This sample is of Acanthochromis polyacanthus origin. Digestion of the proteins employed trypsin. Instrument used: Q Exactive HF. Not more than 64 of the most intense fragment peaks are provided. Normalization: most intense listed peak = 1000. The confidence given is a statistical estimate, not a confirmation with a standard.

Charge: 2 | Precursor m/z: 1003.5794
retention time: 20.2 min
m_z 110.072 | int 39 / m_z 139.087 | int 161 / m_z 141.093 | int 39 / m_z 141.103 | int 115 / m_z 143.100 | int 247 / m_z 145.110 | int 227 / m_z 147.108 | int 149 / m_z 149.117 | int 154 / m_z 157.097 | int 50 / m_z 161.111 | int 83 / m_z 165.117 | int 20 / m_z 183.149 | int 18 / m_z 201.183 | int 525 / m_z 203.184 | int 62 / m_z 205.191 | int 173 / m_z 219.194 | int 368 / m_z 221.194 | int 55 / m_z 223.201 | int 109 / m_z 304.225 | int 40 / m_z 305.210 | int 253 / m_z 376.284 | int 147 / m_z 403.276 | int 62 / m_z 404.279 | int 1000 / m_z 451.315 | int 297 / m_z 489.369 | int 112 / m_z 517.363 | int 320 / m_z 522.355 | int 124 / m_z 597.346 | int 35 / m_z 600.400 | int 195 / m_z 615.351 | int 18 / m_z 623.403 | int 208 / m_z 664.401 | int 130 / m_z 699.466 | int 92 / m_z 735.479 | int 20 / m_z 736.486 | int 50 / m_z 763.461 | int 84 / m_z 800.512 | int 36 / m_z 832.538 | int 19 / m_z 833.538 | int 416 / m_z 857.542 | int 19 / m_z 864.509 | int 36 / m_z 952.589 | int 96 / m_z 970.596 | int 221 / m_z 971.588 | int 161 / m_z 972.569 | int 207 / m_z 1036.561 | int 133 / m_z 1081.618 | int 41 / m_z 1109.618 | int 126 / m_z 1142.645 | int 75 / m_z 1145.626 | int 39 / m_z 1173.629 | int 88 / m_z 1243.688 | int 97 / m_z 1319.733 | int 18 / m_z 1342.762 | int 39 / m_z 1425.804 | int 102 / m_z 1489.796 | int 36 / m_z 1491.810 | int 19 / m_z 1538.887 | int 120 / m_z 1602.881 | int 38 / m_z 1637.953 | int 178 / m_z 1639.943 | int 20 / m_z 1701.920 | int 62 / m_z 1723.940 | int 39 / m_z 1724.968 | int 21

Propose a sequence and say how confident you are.
(+304.21)-VIM(+15.99)VTGDHPITAK(+304.21), firm, 99%

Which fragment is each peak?
451.315 y1; 522.355 y2; 623.403 y3; 736.486 y4; 833.538 y5; 970.596 y6; 1142.645 y8; 1243.688 y9; 1342.762 y10; 1489.796 y11; 1602.881 y12; 404.279 b1; 517.363 b2; 664.401 b3; 763.461 b4; 864.509 b5; 1036.561 b7; 1173.629 b8; 952.589 y6-H2O; 1425.804 y11-CH4SO; 1538.887 y12-CH4SO; 600.400 b3-CH4SO; 699.466 b4-CH4SO; 800.512 b5-CH4SO; 857.542 b6-CH4SO; 972.569 b7-CH4SO; 1109.618 b8-CH4SO; 376.284 a1; 489.369 a2; 1145.626 a8; 110.072 imm H; 305.210 intact tag

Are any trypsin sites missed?
Zero.

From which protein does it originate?
Sodium/potassium-transporting ATPase subunit alpha (A0A3Q1F6B1), residues 613 to 625; it is shared, with other genes numbering 7.